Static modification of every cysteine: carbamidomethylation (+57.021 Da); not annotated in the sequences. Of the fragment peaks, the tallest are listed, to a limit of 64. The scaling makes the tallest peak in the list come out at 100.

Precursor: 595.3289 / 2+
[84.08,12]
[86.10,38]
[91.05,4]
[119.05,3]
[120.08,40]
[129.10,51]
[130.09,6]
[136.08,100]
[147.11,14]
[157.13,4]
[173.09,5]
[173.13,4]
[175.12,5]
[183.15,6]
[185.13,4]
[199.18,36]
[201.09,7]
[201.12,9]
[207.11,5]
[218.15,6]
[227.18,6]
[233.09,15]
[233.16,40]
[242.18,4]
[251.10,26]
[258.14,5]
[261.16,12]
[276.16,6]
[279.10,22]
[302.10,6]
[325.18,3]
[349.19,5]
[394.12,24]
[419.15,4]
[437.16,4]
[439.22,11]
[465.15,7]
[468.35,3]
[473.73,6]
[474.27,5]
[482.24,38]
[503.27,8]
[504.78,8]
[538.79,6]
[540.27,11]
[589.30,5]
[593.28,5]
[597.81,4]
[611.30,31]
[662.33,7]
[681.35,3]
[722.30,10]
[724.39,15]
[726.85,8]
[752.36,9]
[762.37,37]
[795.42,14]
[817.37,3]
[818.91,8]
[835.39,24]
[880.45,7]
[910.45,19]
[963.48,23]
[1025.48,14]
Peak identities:
y(1)+ +K: 147.11
y(2)+ +A: 218.15
y(3)+ +M: 349.19
y(6)+ +EED: 722.30
y(7)+ +L: 835.39
y(8)+ +K: 963.48
y(8)++: 482.24
y(9)++ +I: 538.79
b(2)+ +LI: 227.18
b(4)+ +KL: 468.35
y(1)-H2O+: 129.10
y(1)-NH3+: 130.09
y(2)-NH3+: 201.12
y(7)-H2O+: 817.37
y(8)-NH3++: 473.73
a(2)+: 199.18
imm. K-NH3: 84.08
imm. L/I: 86.10
ID: LIKLEEDMAK
Certainty: 99%
Molecular formula: C52H92N12O17S | Calculated mass: 1188.6424 Da | Precursor mass error: +0.7 ppm | Measured neutral mass: 1188.643 Da | Stretches of unproven order: E5-D7
Looks chimeric with: YDDAIATYEK, charge 2, m/z 594.78; its peaks: y(2)+ 276.16, b(2)+ 279.10, b(3)+ 394.12, y(3)+ 439.22, y(4)+ 540.27, y(5)+ 611.30, y(6)+ 724.39, y(8)+ 910.45, y(9)+ 1025.48

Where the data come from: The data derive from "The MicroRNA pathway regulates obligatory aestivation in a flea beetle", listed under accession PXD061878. The sample is from Psylliodes chrysocephalus. The peptides come from proteins digested with trypsin. The instrument in this experiment was Q Exactive; ions were fragmented by HCD.